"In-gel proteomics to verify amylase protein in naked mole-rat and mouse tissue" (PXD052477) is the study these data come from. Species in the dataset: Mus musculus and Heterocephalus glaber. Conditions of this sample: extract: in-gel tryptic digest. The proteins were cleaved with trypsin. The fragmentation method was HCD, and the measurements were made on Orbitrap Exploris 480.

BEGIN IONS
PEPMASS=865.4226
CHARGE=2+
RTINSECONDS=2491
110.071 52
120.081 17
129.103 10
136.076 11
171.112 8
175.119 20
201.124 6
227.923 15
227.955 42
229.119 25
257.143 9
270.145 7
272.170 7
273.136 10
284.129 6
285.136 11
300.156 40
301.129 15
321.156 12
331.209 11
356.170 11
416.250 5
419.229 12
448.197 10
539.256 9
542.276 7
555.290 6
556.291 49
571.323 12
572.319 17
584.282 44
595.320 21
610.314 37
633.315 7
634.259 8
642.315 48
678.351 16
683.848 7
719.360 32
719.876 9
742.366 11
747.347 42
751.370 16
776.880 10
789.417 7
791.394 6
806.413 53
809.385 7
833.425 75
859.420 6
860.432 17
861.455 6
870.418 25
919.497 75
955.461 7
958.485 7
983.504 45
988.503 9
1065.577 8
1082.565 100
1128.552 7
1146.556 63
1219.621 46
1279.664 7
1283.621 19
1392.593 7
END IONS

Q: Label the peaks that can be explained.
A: 175.119 y1, 595.320 y5, 870.418 y7, 983.504 y8, 1146.556 y9, 1283.621 y10, 642.315 y10^2, 751.370 y12^2, 229.119 b2, 300.156 b3, 584.282 b5, 747.347 b6, 860.432 b7, 321.156 y2-17, 806.413 y7-64, 919.497 y8-64, 1082.565 y9-64, 1128.552 y9-18, 1219.621 y10-64, 610.314 y10-64^2, 633.315 y10-18^2, 201.124 a2, 556.291 a5, 833.425 parent-64^2, 257.143 int FH-28, 273.136 int HY-28, 285.136 int FH, 301.129 int HY, 356.170 int AFH, 448.197 int FHY, 542.276 int HYIQ, 110.071 immonium H, 120.081 immonium F, 136.076 immonium Y

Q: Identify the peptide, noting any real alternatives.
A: IDAFHYIQM(+15.99)GTVYR, 99%

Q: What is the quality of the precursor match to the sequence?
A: The mass error is +0.7 ppm, as the calculated m/z is 865.4220.

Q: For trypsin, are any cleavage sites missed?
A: It has none.